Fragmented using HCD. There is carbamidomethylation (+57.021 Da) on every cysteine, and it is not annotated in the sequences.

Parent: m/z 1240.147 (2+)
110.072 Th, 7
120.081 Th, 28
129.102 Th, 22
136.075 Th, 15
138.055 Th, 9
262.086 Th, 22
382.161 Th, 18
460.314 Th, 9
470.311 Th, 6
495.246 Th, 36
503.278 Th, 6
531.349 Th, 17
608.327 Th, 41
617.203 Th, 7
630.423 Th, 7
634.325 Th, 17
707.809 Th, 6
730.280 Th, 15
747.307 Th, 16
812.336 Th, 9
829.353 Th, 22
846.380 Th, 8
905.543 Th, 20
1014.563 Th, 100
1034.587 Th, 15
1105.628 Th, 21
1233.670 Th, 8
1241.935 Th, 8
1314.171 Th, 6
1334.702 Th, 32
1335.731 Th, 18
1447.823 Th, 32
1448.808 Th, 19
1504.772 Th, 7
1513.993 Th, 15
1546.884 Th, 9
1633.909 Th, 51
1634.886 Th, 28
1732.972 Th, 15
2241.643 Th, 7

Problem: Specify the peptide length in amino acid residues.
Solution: Its length is 24 residues.

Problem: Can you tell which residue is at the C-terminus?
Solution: Lysine, K.

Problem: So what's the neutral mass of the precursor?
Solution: Computed: 2478.279 Da. Method: (m/z − 1.00728) × 2.

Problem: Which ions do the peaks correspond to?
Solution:
imm F 120.08
y1-H2O+ 129.10
b2+ 262.09
y4+ 460.31
y5+ 531.35
b6-NH3+ 617.20
y6+ 630.42
b7-NH3+ 730.28
b7+ 747.31
b8-NH3+ 829.35
b8+ 846.38
y9+ 905.54
y10+ 1034.59
y11+ 1105.63
y12+ 1233.67
y14+ 1447.82
y15+ 1546.88
y16+ 1633.91
y17+ 1732.97

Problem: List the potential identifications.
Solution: {"NM[+15.9949]NSGNLVSVLTQAEGAFVASLIK": 0.99}

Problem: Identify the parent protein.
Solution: Lithostathine-1-alpha (REG1A, P05451), residues 66 to 89; number of other genes with the same peptide: 1.

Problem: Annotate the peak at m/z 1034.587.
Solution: The ion y10+ gives the peak at m/z 1034.587; it corresponds to the last 10 residues (EGAFVASLIK), charge 1+.

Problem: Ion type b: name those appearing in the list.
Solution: b2, b7 and b8.

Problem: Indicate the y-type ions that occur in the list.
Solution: y4, y5, y6, y9, y10, y11, y12, y14, y15, y16 and y17.